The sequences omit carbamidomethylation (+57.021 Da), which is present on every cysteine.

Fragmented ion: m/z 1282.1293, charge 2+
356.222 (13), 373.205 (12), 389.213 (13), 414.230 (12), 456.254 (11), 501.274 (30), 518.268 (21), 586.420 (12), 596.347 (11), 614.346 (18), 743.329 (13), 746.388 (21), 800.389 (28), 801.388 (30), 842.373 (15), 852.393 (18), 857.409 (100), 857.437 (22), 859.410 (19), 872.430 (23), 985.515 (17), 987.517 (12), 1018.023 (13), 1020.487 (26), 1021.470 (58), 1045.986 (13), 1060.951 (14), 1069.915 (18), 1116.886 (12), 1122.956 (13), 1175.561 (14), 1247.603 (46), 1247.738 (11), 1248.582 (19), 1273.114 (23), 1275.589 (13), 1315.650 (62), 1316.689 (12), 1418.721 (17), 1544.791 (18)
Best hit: ITAQSIEELCAVNLYGPDAQVDR as its M+1 isotope [85%]
Elemental formula: C109H176N30O39S
Explained intensity: 50%
Order not fixed by the main ion series: I1-Q4, C10-V12, N13-L14, P17-Q20, V21-R23
Fragment assignments:
ion	m/z
y3	389.213
b4	414.230
b5	501.274
b6-H2O	596.347
b6	614.346
y7	800.389
y7 isotope	801.388
y8	857.409
b8	872.430
b9	985.515
y9	1020.487
y11	1247.603
p-NH3^2	1273.114
b12	1315.650

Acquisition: Species sampled: Homo sapiens. Sample conditions: strain: FreeStyle 293-F; material: cells; treatment: glucagon (1-29); dose: 1 µM; time: 10 min. The sample was digested using trypsin.